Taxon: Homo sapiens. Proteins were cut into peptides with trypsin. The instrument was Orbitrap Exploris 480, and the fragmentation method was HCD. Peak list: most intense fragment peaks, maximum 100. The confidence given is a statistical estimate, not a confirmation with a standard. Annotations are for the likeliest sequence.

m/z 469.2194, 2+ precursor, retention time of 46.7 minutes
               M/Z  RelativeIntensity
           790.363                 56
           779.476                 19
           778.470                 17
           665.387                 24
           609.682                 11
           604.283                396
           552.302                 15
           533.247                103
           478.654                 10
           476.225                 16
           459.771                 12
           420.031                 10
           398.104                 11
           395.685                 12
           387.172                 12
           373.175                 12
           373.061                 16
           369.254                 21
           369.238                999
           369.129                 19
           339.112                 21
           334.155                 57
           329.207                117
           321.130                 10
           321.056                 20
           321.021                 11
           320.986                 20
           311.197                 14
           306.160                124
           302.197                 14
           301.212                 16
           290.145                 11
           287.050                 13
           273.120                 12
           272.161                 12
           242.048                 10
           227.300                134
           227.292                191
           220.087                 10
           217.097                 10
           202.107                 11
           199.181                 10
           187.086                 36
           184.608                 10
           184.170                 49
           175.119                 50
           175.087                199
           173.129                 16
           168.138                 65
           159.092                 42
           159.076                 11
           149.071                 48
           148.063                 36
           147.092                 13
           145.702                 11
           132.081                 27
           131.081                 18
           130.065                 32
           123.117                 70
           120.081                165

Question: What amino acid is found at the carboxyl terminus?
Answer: Arginine (R).

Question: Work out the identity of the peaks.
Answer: {"175.119": "y1", "290.145": "y2", "476.225": "y3", "533.247": "y4", "604.283": "y5", "790.363": "y6", "395.685": "y6^2", "334.155": "b2", "273.120": "y2-NH3", "387.172": "y6-NH3^2", "306.160": "a2", "120.081": "immonium F", "159.092": "immonium W"}

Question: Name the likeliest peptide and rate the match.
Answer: FWAGWDR - 0.99